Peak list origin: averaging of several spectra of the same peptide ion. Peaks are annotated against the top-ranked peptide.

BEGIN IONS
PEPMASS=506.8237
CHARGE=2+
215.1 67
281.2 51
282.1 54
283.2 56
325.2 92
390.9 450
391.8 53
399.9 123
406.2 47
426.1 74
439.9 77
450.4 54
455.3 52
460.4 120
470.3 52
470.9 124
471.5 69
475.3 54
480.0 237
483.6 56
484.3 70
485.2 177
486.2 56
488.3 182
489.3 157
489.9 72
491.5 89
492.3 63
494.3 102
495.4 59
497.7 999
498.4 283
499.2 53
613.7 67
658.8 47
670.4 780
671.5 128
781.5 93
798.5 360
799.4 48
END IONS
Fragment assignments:
y(4)	460.4
y(6)	670.4
y(7)	798.5
y(7)++	399.9
y(8)++	450.4
b(2)	215.1
y(7)-NH3	781.5
y(7)-H2O++	390.9
b(3)-H2O	325.2
prec-H2O++	497.7
y(6) M+1	671.5
y(7) M+1	799.4
Candidates, best first:
1. LTQPISIIK: 0.99
Matched intensity: 57%; Protein match: Pre-mRNA-processing ATP-dependent RNA helicase prp11 (prp11, Q9P7C7); Position in protein: 900-908; Taxon: Schizosaccharomyces pombe

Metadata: The sample was taken from Schizosaccharomyces pombe. For these spectra the fragmentation method was CID. Fragment tolerance: 0.5 m/z.